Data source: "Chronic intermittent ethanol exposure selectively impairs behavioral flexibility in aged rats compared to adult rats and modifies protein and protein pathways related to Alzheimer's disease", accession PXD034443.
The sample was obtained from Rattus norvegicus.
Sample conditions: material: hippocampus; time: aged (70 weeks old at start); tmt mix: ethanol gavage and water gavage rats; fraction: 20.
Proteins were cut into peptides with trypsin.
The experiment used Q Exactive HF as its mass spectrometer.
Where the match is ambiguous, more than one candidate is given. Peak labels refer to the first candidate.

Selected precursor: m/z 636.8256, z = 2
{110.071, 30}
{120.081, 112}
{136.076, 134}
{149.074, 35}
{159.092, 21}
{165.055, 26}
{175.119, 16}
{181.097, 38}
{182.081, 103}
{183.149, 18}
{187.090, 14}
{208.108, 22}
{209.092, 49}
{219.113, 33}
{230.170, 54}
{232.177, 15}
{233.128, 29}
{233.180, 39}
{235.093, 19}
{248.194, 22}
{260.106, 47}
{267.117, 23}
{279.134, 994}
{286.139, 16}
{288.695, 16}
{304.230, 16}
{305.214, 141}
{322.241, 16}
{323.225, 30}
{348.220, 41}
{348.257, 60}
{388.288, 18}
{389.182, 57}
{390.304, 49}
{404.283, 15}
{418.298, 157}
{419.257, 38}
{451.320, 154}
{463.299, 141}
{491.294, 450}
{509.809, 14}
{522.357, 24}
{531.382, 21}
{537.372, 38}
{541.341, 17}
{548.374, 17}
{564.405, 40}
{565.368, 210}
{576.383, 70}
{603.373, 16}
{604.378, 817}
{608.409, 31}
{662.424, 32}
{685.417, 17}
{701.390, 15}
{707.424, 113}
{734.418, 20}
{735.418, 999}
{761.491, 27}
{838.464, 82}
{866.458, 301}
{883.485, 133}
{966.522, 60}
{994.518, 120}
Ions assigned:
- 182.081: y1 +Y
- 279.134: y2 +P
- 491.294: b1 +[TMTpro]-W
- 604.378: b2 +L
- 735.418: b3 +M
- 866.458: b4 +M
- 994.518: b5 +Q
- 389.182: y3-H2O
- 463.299: a1
- 576.383: a2
- 707.424: a3
- 838.464: a4
- 966.522: a5
- 260.106: int(MQ)
- 136.076: immonium Y
- 159.092: immonium W
- 305.214: cleaved tag
Assignment: [TMTpro]-WLMMQPY 98%
PTMs: a TMTpro tag on the N-terminus
Molecular formula: C54[13C]7H90N10[15N]2O13S2
Monoisotopic mass: 1271.6367 Da
Backbone bonds with an ion: 6 of 6
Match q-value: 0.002